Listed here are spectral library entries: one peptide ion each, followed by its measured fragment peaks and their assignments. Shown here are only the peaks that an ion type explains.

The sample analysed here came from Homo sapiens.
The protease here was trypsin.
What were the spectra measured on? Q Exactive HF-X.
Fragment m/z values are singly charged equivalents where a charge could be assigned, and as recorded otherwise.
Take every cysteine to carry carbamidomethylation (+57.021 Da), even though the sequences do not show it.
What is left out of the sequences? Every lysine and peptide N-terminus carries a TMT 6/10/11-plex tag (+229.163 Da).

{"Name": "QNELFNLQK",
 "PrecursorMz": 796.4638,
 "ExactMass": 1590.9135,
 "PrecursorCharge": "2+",
 "peak_list": [[101.071,49,"immonium Q"],[102.055,58,"immonium E"],[120.081,95,"immonium F"],[230.170,1000,"whole tag"],[330.234,132,"a1"],[358.229,205,"b1"],[376.276,387,"y1"],[472.271,84,"b2"],[504.334,163,"y2"],[573.319,125,"a3"],[601.314,238,"b3"],[617.418,121,"y3"],[714.397,178,"b4"],[731.461,123,"y4"],[833.472,44,"a5"],[861.467,61,"b5"],[878.530,60,"y5"],[975.510,54,"b6"],[1234.690,59,"y8"]]}
ID confidence: very strong